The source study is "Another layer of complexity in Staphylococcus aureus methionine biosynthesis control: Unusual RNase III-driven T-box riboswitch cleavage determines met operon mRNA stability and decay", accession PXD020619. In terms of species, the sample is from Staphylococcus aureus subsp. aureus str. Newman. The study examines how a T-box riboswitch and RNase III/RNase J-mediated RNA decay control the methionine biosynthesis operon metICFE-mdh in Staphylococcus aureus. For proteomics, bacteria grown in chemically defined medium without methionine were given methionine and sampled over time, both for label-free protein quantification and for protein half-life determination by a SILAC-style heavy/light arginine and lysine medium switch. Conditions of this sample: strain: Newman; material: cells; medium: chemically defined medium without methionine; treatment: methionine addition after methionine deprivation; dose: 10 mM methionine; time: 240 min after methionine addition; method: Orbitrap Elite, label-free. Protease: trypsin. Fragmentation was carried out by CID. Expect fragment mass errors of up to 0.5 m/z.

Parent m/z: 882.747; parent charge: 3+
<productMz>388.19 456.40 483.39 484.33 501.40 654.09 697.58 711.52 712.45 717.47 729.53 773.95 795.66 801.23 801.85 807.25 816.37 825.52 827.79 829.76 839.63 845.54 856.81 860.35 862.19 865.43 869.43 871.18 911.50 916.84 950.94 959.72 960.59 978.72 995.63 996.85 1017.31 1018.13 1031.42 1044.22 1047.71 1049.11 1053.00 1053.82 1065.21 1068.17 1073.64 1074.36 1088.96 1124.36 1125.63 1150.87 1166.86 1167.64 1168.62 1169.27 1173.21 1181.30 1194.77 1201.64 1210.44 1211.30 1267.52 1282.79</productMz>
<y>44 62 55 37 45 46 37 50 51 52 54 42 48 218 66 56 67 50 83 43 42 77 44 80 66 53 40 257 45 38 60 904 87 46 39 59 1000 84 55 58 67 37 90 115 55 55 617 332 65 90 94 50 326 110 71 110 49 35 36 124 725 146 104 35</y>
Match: INSWLDPYTYSSGDGYHLTESLK (99%)
Molecular formula: C120H172N28O40
Theoretical neutral mass: 2645.2286 Da
Bonds covered: 9 of 22
Protein's organism: Staphylococcus aureus
Precursor neutral mass: 2645.219 Da
Order not shown by the fragments: P7-Y10, S12-D14, G15-K23
Peak identities: y18 2+ at 1017.31, y17 2+ at 959.72, y21 2+ at 1210.44, y19 2+ at 1073.64, y20 2+ at 1166.86, y21-H2O 3+ at 801.23, y22 2+ at 1267.52, y9 at 1047.71, b6 at 729.53, y12 2+ at 654.09, b4 at 501.40, y13 2+ at 697.58